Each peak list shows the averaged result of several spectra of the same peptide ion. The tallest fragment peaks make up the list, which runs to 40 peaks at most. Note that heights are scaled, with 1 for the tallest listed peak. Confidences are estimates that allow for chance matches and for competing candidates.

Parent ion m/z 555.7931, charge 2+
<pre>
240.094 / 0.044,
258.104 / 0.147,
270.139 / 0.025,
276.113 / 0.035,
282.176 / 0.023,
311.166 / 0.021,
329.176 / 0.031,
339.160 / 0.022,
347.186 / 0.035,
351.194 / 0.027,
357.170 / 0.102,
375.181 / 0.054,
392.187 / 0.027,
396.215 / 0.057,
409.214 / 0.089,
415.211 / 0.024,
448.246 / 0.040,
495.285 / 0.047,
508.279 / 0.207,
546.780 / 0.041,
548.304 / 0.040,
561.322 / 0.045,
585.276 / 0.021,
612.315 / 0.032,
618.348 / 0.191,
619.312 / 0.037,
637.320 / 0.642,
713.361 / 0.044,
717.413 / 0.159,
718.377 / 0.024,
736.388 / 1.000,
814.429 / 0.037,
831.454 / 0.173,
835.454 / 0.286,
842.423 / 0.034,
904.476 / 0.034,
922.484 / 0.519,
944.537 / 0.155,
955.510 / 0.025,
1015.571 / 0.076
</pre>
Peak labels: 409.214 y3 +FSR; 508.279 y4 +V; 637.320 y5 +E; 736.388 y6 +V; 835.454 y7 +V; 922.484 y8 +S; 276.113 b3 +STS; 375.181 b4 +V; 392.187 y3-NH3; 619.312 y5-H2O; 718.377 y6-H2O; 904.476 y8-H2O; 258.104 b3-H2O; 357.170 b4-H2O; 585.276 b6-H2O; 347.186 a4; 546.780 precursor-H2O 2+; 415.211 int SVVE
Top candidate: STSVVEVFSR
Estimated confidence: 0.99
Lower-ranked matches: nothing close
Mods: none
Share of listed intensity explained: 71%
Backbone bonds with an ion: 6 of 9
Stretches of unproven order: S1-T2, F8-R10

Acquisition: The analysed material came from Zea mays. MS2 fragmentation method: CID.